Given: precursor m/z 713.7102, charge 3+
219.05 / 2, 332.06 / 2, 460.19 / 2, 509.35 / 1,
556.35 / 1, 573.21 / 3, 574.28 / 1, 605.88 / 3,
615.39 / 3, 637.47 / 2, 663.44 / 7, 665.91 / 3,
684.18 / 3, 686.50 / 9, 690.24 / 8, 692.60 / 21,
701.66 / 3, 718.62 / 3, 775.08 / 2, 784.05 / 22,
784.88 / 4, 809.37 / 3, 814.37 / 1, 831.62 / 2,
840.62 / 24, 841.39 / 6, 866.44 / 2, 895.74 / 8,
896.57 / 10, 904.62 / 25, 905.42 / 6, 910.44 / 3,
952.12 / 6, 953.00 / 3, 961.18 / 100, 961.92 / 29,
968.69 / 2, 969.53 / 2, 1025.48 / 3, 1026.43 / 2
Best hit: AM[+15.9949]LQLLQDK[+57.0215]DTYSWLLK
ID confidence: low
Could also be: AM[+15.9949]LQLLQD[+57.0215]KDTYSWLLK (very low); AM[+15.9949]LQLLQDKD[+57.0215]TYSWLLK (very low)
Precursor neutral mass: 2138.109 Da
Peaks accounted for for the leading candidate: b2 (219.05) | b3 (332.06) | b4 (460.19) | b5 (573.21) | b5 iso1 (574.28) | y9^2+ (605.88) | b10^2+ (615.39) | y10^2+ (663.44) | b11^2+ (665.91) | b6 (686.50) | y16^3+ (690.24) | y12^2+ (784.05) | y6 (809.37) | b7 (814.37) | y13^2+ (840.62) | y14-H2O^2+ or y14-NH3^2+ (895.74) | y14^2+ (904.62) | y7 (910.44) | y15-H2O^2+ (952.12) | y15^2+ (961.18) | y8 (1025.48) | y8 iso1 (1026.43)

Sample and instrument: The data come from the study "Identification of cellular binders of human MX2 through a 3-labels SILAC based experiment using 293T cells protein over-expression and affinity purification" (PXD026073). The sample material stems from Homo sapiens. Sample details: strain: 293T; material: cell lysate; extract: streptavidin affinity purification. The digesting enzyme was trypsin. Acquisition instrument: LTQ Orbitrap Velos. Fragment tolerance: 0.5 m/z.